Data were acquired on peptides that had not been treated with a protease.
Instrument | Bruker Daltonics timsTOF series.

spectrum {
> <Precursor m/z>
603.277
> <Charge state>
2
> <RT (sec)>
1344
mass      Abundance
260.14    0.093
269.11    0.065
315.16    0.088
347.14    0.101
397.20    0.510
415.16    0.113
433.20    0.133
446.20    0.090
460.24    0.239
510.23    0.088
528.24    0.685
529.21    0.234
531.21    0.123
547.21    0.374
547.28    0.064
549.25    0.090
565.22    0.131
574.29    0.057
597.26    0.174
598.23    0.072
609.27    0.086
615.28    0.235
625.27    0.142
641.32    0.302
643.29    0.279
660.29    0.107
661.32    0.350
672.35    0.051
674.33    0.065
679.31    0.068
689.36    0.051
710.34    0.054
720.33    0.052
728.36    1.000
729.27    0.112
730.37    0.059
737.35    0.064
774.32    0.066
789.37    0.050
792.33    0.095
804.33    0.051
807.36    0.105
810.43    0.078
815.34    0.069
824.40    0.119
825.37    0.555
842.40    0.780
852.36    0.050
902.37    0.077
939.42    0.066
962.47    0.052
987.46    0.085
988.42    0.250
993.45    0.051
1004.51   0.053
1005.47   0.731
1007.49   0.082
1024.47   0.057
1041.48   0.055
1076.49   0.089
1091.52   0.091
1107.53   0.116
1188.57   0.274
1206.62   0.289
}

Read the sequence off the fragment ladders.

The precursor ion (m/z 603.277, charge 2+) has a neutral mass of 1204.539 Da.

Reading from the C-terminal end, the y series starts at water plus a proton (19.018):
y2 269.11: +250.09 = a gap, perhaps C + F, or S + Y
y3 397.20: +128.09 = K
y4 528.24: +131.04 = M
y5 641.32: +113.08 = L/I
y6 728.36: +87.04 = S
y7 842.40: +114.04 = N
y8 1005.47: +163.07 = Y
y9 1076.49: +71.02 = A
Delta mass, final y ion to intact peptide (MH+): 129.06 = E

In the b series, reading runs from the N-terminus and begins at a proton (1.007):
b ion 565.22: +564.21 = an unassigned stretch
b ion 1024.47: +459.25 = an unassigned stretch
Taking water and the last b ion from MH+ leaves 163.07 = Y

The complement of y 269.11 lies 87.03 from b 1024.47: S

matched_peptide = EAYNSLMKSY; calculated_mass = 1204.543 Da. Note that the steps do not separate L from I.

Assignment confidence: 99%
Peak assignments: 269.11 is y2 | 397.20 is y3 | 528.24 is y4 | 641.32 is y5 | 728.36 is y6 | 842.40 is y7 | 1005.47 is y8 | 1076.49 is y9 | 565.22 is b5 | 1024.47 is b9 | 510.23 is y4-H2O | 710.34 is y6-H2O | 824.40 is y7-H2O | 825.37 is y7-NH3 | 987.46 is y8-H2O | 988.42 is y8-NH3 | 547.21 is b5-H2O | 660.29 is b6-H2O | 792.33 is b7-NH3 | 260.14 is internal-MK | 315.16 is internal-NSL | 446.20 is internal-NSLM